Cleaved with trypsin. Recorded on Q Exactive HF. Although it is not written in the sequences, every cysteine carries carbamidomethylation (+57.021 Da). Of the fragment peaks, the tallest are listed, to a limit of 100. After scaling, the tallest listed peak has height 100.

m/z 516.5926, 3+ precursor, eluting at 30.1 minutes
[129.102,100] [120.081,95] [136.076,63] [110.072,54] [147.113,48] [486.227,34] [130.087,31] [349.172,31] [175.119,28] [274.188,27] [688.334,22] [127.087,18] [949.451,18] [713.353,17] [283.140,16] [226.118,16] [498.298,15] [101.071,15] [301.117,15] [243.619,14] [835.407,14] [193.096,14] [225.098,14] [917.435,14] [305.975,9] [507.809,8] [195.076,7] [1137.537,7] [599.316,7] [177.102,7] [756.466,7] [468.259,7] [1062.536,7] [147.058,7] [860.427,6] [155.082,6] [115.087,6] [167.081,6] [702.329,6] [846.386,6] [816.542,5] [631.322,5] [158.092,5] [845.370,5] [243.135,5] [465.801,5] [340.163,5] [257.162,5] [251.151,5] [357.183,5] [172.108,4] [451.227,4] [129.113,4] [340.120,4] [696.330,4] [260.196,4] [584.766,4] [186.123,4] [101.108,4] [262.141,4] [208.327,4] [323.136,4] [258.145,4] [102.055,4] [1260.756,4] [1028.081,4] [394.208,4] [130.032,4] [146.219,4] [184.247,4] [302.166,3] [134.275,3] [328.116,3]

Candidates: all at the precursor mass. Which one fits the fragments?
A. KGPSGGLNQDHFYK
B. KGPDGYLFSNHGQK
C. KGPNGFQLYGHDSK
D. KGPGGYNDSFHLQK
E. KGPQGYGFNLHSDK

E, namely KGPQGYGFNLHSDK. Count of matched b and y ions: 2 for A, 2 for B, 6 for C, 2 for D and 18 for E.

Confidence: confident, 99%
Identified fragments: 147.113 (y1); 262.141 (y2); 349.172 (y3); 486.227 (y4); 243.619 (y4^2+); 599.316 (y5); 713.353 (y6); 357.183 (y6^2+); 860.427 (y7); 917.435 (y8); 1137.537 (y10); 186.123 (b2); 468.259 (b5); 631.322 (b6); 688.334 (b7); 835.407 (b8); 949.451 (b9); 1062.536 (b10); 129.102 (y1-H2O); 130.087 (y1-NH3); 696.330 (y6-NH3); 394.208 (b4-NH3); 451.227 (b5-NH3); 226.118 (b5-NH3^2+); 101.108 (a1); 127.087 (internal GP-CO); 155.082 (internal GP); 225.098 (internal HS); 251.151 (internal LH); 283.140 (internal GPQ); 340.163 (internal GPQG); 101.071 (immonium Q); 110.072 (immonium H); 120.081 (immonium F); 136.076 (immonium Y)